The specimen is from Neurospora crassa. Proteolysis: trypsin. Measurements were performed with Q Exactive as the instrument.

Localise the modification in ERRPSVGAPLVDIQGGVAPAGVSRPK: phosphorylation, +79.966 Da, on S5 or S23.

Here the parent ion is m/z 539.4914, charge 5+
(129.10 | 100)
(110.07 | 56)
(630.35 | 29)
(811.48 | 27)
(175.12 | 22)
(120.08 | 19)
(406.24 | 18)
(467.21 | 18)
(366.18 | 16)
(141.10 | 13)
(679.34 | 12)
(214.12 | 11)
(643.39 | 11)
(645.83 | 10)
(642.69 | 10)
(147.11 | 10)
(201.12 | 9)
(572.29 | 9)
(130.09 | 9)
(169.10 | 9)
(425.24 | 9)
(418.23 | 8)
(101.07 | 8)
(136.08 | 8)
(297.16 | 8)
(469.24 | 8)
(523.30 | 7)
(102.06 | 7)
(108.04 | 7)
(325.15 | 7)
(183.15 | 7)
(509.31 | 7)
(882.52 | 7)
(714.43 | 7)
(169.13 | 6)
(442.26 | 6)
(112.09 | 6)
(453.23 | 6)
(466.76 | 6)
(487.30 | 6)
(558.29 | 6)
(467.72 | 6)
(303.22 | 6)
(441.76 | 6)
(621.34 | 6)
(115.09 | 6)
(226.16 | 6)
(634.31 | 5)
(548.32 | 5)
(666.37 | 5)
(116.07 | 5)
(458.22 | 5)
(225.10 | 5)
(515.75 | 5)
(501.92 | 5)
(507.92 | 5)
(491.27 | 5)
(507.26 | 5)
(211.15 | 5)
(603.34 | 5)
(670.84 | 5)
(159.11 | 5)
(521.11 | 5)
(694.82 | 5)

The site that agrees with y8 2+ at 406.24, b8 2+ at 467.21 and y8 at 811.48 is S5 and not S23. So it is S5: ERRPS[Phospho]VGAPLVDIQGGVAPAGVSRPK.

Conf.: 99%
Fragment matches:
mz,ion
101.07,immonium Q
102.06,a1
112.09,immonium R-NH3
129.10,y1-H2O
130.09,y1-NH3
147.11,y1
214.12,int. GGV
226.16,y2-H2O
297.16,int. APAG
406.24,y8 2+
418.23,b8-H3PO4 2+
425.24,int. PLVD
441.76,y9 2+
442.26,b3
453.23,b12 3+
458.22,b8-H2O 2+
466.76,b9-H3PO4 2+
467.21,b8 2+
487.30,y4
515.75,b9 2+
523.30,b10-H3PO4 2+
548.32,y12 2+
572.29,b10 2+
603.34,y13-H2O 2+
630.35,y20 3+
643.39,y6
679.34,b12 2+
714.43,y7
811.48,y8
882.52,y9